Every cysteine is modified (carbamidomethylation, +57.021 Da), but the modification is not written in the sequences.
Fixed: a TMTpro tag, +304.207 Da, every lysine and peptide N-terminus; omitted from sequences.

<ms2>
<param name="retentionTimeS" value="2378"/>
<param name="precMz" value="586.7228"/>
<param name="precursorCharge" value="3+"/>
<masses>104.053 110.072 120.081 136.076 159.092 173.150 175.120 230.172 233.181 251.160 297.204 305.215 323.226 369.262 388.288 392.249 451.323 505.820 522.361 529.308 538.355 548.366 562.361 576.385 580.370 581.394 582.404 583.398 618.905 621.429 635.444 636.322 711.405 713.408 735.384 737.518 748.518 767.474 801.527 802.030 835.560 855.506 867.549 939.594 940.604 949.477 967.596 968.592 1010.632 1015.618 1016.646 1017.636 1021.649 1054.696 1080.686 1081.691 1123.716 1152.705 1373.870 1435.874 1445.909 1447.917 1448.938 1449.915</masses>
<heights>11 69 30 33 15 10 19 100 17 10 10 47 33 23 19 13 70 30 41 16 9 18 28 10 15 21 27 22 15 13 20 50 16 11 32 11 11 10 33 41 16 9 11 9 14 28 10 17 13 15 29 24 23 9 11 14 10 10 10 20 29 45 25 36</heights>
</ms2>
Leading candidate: KWSLIAK 99%
PTMs: only the fixed ones; Formula: C65[13C]21H143N13[15N]6O18; Backbone bonds with an ion: 6 of 6; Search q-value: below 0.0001; Taxon: Mus musculus; Precursor neutral mass: 1757.147 Da; Residues the ladder does not order: none
Interpreted peaks:
| m/z | ion |
|---|---|
| 159.092 | Imm-W |
| 305.215 | cleaved tag |
| 369.262 | b1 2+ |
| 451.323 | y1 |
| 505.820 | b3 2+ |
| 522.361 | y2 |
| 562.361 | b4 2+ |
| 618.905 | b5 2+ |
| 635.444 | y3 |
| 737.518 | b1 |
| 835.560 | y5 |
| 1010.632 | b3 |
| 1021.649 | y6 |
| 1123.716 | b4 |

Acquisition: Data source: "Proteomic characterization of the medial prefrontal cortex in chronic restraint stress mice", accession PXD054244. The sample was obtained from Mus musculus. The sample: material: medial prefrontal cortex. The digestion used trypsin. MS/MS acquired on Orbitrap Fusion Lumos.